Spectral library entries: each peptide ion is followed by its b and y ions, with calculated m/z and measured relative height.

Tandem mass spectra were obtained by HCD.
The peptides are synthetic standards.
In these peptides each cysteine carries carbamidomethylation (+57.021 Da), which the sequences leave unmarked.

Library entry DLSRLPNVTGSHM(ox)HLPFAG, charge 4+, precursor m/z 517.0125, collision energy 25
147.076/8 (y2)
229.118/17 (b2)
391.198/11 (y4)
398.719/2 (b7 2+)
448.253/2 (b8 2+)
472.251/2 (b4)
494.238/5 (y14 3+)
521.256/1 (b14 3+)
535.248/4 (y10 2+)
558.951/6 (b15 3+)
583.967/4 (y16 3+)
585.336/6 (b5)
585.772/13 (y11 2+)
591.302/2 (b16 3+)
612.977/100 (y17 3+)
635.306/6 (y12 2+)
640.325/17 (b17 3+)
650.672/2 (y18 3+)
664.004/5 (b18 3+)
692.327/2 (y13 2+)
740.854/2 (y14 2+)
781.381/4 (b14 2+)
796.431/4 (b7)
837.923/4 (b15 2+)

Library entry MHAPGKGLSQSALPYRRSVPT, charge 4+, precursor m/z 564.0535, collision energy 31
217.118/8 (y2)
269.107/81 (b2)
340.144/31 (b3)
396.713/4 (b8 2+)
488.272/2 (y8 2+)
494.218/2 (b5)
544.814/1 (y9 2+)
580.333/5 (y10 2+)
587.332/6 (y16 3+)
606.339/6 (y17 3+)
622.313/1 (b6)
623.849/19 (y11 2+)
638.690/89 (y18 3+)
662.369/100 (y19 3+)
687.878/14 (y12 2+)
708.055/12 (y20 3+)
731.394/32 (y13 2+)
787.936/5 (y14 2+)
816.447/25 (y15 2+)
880.494/1 (y16 2+)
909.005/10 (y17 2+)
957.531/9 (y18 2+)

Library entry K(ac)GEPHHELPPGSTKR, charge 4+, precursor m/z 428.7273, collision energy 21
202.634/3 (y3 2+)
228.134/12 (b2)
246.150/3 (y4 2+)
303.214/3 (y2)
323.188/3 (y6 2+)
357.177/39 (b3)
364.677/12 (b6 2+)
371.714/51 (y7 2+)
374.540/70 (y10 3+)
404.262/3 (y3)
428.256/76 (y8 2+)
452.577/100 (y12 3+)
485.741/69 (b8 2+)
491.294/5 (y4)
492.777/9 (y9 2+)
495.592/3 (y13 3+)
514.599/50 (y14 3+)
534.267/11 (b9 2+)
548.315/25 (y5)
561.307/13 (y10 2+)
591.289/33 (b5)
611.304/9 (b11 2+)
645.368/31 (y6)
742.421/5 (y7)

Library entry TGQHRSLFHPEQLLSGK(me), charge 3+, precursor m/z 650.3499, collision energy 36
159.076/2 (b2)
161.128/10 (y1)
218.150/19 (y2)
305.182/33 (y3)
334.167/3 (b6 2+)
390.709/13 (b7 2+)
418.266/24 (y4)
443.256/42 (y8 2+)
464.243/13 (b8 2+)
511.785/4 (y9 2+)
531.350/20 (y5)
532.773/17 (b9 2+)
645.821/9 (b11 2+)
659.409/35 (y6)
667.327/3 (b6)
709.850/14 (b12 2+)
766.392/3 (b13 2+)
780.411/25 (b7)
788.451/40 (y7)
822.934/3 (b14 2+)
831.957/3 (y14 2+)
885.504/100 (y8)
927.480/73 (b8)
1022.563/3 (y9)
1064.538/50 (b9)

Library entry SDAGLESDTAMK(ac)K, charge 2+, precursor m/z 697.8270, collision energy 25
147.113/10 (y1)
203.066/15 (b2)
274.103/13 (b3)
317.218/14 (y2)
331.125/23 (b4)
444.209/29 (b5)
448.259/11 (y3)
476.226/2 (y8 2+)
519.296/7 (y4)
532.768/4 (y9 2+)
561.279/3 (y10 2+)
573.251/15 (b6)
596.798/27 (y11 2+)
620.344/11 (y5)
660.284/4 (b7)
735.371/16 (y6)
775.310/2 (b8)
822.403/66 (y7)
876.358/2 (b9)
947.395/3 (b10)
951.445/100 (y8)
1064.529/15 (y9)
1078.436/2 (b11)
1121.551/30 (y10)
1192.588/7 (y11)
1248.541/5 (b12)

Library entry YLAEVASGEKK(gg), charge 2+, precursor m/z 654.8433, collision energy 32
277.155/67 (b2)
348.192/22 (b3)
389.251/28 (y2)
477.234/19 (b4)
518.293/8 (y3)
575.315/21 (y4)
576.303/8 (b5)
647.340/11 (b6)
662.347/52 (y5)
733.384/88 (y6)
734.372/13 (b7)
832.452/47 (y7)
961.495/40 (y8)
1032.532/100 (y9)
1145.616/6 (y10)